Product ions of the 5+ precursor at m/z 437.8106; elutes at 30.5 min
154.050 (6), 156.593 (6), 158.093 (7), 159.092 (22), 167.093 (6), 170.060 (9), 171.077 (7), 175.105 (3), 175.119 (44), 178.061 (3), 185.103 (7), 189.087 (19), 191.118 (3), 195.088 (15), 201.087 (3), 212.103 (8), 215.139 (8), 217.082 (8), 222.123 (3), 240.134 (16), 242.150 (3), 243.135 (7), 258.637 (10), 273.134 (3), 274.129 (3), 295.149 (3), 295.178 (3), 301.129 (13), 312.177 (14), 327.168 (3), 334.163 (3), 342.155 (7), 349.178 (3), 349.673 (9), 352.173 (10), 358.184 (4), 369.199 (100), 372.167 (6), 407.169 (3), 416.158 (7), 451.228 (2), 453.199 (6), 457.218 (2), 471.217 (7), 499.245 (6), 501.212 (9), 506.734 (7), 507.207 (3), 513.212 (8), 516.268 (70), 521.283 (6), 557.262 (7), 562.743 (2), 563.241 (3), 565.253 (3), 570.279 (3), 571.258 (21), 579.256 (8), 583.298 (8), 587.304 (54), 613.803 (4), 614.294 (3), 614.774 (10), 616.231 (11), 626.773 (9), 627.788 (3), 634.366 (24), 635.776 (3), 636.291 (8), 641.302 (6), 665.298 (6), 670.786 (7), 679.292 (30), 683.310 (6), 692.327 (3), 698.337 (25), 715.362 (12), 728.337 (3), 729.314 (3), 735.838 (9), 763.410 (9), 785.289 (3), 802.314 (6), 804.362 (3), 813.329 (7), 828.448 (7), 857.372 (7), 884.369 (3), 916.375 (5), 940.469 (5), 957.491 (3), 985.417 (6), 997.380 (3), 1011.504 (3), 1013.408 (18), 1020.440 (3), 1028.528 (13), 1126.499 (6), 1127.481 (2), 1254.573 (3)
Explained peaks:
| m/z | ion |
|---|---|
| 156.593 | y2 2+ |
| 158.093 | y1-NH3 |
| 159.092 | imm(W) |
| 167.093 | int(GH-CO) |
| 175.119 | y1 |
| 185.103 | y3 2+ |
| 189.087 | a2 |
| 195.088 | int(GH) |
| 201.087 | int(AE) |
| 212.103 | int(PN) |
| 215.139 | int(EI-CO) |
| 217.082 | b2 |
| 242.150 | int(IQ) |
| 243.135 | int(EI) |
| 258.637 | y4 2+ |
| 273.134 | int(NW-CO) |
| 295.149 | y2-NH3 |
| 301.129 | int(NW) |
| 312.177 | y2 |
| 327.168 | b3-H2O |
| 342.155 | int(FGH) |
| 349.673 | y6-NH3 2+ |
| 352.173 | y3-NH3 |
| 358.184 | y6 2+ |
| 369.199 | y3 |
| 372.167 | int(YHA) |
| 416.158 | int(NWD) |
| 451.228 | int(HAEI) |
| 453.199 | b11 3+ |
| 499.245 | y4-NH3 |
| 501.212 | int(YHAE) |
| 513.212 | int(PNWD) |
| 516.268 | y4 |
| 557.262 | b14 3+ |
| 570.279 | y5-NH3 |
| 579.256 | b9 2+ |
| 583.298 | y10 2+ |
| 587.304 | y5 |
| 614.294 | y15 3+ |
| 614.774 | b10 2+ |
| 670.786 | b11-NH3 2+ |
| 679.292 | b11 2+ |
| 698.337 | y6-NH3 |
| 715.362 | y6 |
| 735.838 | b12 2+ |
| 813.329 | int(PNWDYH) |
| 828.448 | y7 |
| 857.372 | b7 |
| 940.469 | y8-NH3 |
| 957.491 | y8 |
| 1011.504 | y9-NH3 |
| 1020.440 | b8 |
| 1028.528 | y9 |
Putative peptide: SEKPNWDYHAEIQAFGHR (0.99)
Modified residues: none
Formula: C98H137N29O29
Precursor error: +1.3 ppm
Intensity explained: 71%
Bonds covered: 13 of 17
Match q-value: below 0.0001
Protein: Large ribosomal subunit protein mL44 (MRPL44, Q9H9J2)
Residues: 61-78
Protein's organism: Homo sapiens
Residues whose order the peaks leave open: S1-E2, P4-D7

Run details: The biological material was derived from Homo sapiens. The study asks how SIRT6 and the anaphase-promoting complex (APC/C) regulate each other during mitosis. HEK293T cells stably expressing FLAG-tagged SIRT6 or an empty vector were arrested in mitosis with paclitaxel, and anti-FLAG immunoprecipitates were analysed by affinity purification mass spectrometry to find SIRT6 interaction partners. Sample details: strain: HEK293T; material: cells; treatment: paclitaxel (mitotic arrest); time: mitosis; medium: DMEM with 10% fetal bovine serum; extract: anti-FLAG immunoprecipitation, in-gel digest. The digesting enzyme was trypsin. Note that the data were acquired on Q Exactive HF with HCD fragmentation.